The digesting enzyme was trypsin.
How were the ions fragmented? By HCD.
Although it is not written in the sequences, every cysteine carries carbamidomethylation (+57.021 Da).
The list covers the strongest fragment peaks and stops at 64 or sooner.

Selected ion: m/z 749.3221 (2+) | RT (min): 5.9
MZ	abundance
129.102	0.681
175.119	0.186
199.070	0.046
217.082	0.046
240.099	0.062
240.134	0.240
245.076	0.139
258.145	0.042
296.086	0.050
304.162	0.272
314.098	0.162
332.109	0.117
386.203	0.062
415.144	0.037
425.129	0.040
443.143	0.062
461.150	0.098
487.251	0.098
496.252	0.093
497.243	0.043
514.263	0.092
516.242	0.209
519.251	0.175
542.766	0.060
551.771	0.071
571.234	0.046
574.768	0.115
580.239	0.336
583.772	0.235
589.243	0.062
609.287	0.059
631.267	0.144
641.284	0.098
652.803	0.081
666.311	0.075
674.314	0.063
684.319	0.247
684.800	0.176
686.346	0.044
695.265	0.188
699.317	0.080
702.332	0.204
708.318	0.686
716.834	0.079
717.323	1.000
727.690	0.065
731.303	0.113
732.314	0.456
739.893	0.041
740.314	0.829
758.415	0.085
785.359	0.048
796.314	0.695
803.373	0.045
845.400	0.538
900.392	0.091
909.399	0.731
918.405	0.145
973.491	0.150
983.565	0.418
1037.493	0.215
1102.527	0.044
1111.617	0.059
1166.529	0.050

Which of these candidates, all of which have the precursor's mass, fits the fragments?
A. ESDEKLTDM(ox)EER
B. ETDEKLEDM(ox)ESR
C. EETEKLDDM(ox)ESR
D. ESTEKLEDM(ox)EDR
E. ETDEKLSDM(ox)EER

Best fit: A

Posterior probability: 0.99
Fragment annotation: 175.119: y_1, 199.070: b_2-H2O, 217.082: b_2, 240.134: int EK-H2O, 245.076: int DE, 258.145: int EK, 304.162: y_2, 314.098: b_3-H2O, 332.109: b_3, 443.143: b_4-H2O, 461.150: b_4, 487.251: y_8-CH4SO^2, 516.242: y_4-CH4SO, 519.251: y_8^2, 551.771: y_9-CH4SO^2, 571.234: b_5-H2O, 574.768: y_9-H2O^2, 580.239: y_4, 583.772: y_9^2, 589.243: b_5, 609.287: y_10-CH4SO^2, 631.267: y_5-CH4SO, 641.284: y_10^2, 652.803: y_11-CH4SO^2, 684.319: b_6-H2O, 684.800: y_11^2, 695.265: y_5, 702.332: b_6, 717.323: parent-CH4SO^2, 732.314: y_6-CH4SO, 740.314: parent-H2O^2, 796.314: y_6, 803.373: b_7, 845.400: y_7-CH4SO, 900.392: b_8-H2O, 909.399: y_7, 918.405: b_8, 973.491: y_8-CH4SO, 1037.493: y_8, 1166.529: y_9